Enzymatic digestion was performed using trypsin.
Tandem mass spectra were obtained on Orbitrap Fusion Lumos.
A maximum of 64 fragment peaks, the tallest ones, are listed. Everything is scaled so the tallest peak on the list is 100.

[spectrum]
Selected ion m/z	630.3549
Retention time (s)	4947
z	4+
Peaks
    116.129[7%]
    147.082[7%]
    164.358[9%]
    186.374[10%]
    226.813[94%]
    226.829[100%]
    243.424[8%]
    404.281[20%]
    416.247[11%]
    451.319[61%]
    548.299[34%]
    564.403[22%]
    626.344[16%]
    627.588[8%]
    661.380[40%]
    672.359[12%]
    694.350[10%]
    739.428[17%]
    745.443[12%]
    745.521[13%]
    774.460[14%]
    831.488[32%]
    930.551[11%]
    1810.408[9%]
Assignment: [+304.2071]-DQLLGVIDPEQAENQIK[+304.2071]
Certainty: 0.90
Formula: C98[13C]14H186N24[15N]4O36
Explained intensity: 39%
Cleavages seen: 7 of 16
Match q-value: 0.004
Order taken from the database: D1-Q2, I7-Q15
Fragment assignments: y1 = 451.319, b2 = 548.299, y2 = 564.403, b3 = 661.380, y9-17^2+ = 672.359, b4 = 774.460, b5 = 831.488, b6 = 930.551